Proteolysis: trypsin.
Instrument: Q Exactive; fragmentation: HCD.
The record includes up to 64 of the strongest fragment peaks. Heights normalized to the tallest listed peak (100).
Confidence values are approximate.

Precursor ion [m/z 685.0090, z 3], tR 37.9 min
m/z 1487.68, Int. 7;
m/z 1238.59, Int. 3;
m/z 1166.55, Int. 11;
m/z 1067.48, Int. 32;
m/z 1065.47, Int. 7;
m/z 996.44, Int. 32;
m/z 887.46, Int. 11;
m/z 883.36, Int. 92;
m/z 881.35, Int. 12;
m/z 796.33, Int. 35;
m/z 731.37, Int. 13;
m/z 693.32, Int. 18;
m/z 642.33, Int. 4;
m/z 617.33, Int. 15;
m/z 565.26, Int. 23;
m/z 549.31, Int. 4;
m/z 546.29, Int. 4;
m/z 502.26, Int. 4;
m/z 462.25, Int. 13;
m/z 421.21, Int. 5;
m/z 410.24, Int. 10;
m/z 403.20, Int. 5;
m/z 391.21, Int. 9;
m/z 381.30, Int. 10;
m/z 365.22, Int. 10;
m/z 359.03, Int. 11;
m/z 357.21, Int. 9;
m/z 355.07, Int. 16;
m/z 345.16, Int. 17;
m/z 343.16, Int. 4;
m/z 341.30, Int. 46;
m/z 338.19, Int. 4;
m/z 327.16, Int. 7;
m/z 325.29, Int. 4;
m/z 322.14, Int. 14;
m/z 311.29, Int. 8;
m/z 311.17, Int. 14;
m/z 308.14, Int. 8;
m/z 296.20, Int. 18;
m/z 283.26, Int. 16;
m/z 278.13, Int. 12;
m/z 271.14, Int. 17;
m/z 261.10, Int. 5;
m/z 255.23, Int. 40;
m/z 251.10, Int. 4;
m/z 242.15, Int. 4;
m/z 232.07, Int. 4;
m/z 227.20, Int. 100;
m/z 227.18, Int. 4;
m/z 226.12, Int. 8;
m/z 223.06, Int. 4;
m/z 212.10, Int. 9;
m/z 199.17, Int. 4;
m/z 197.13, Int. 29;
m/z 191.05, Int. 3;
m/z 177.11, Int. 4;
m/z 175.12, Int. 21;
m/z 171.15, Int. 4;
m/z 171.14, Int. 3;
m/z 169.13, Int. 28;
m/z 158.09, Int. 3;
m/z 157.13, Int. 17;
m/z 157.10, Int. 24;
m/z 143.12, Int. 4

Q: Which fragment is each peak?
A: 175.12 y1 +R, 278.13 y2 +C, 391.21 y3 +L, 462.25 y4 +A, 565.26 y5 +C, 693.32 y6 +Q, 796.33 y7 +C, 883.36 y8 +S, 996.44 y9 +L, 1067.48 y10 +A, 1166.55 y11 +V, 1487.68 y14 +SYA, 157.10 b2 +GV, 271.14 b3 +N, 887.46 b9, 158.09 y1-NH3, 261.10 y2-NH3, 549.31 b6-NH3, 242.15 internal AVA, 296.20 internal PVV, 311.17 internal VNP, 322.14 internal SYA, 410.24 internal VNPV, 421.21 internal VSYA, 546.29 internal PVVSY, 617.33 internal PVVSYA

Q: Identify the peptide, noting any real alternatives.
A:
* GVNPVVSYAVALSCQCALCR	99%

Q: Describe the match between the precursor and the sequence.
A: Theoretical m/z 685.0058; mass error +4.7 ppm.

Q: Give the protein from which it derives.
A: Choriogonadotropin subunit beta variant 1 (CGB1, A6NKQ9), residues 125 to 144 (shared; other genes: 3).

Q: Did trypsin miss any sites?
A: There are none.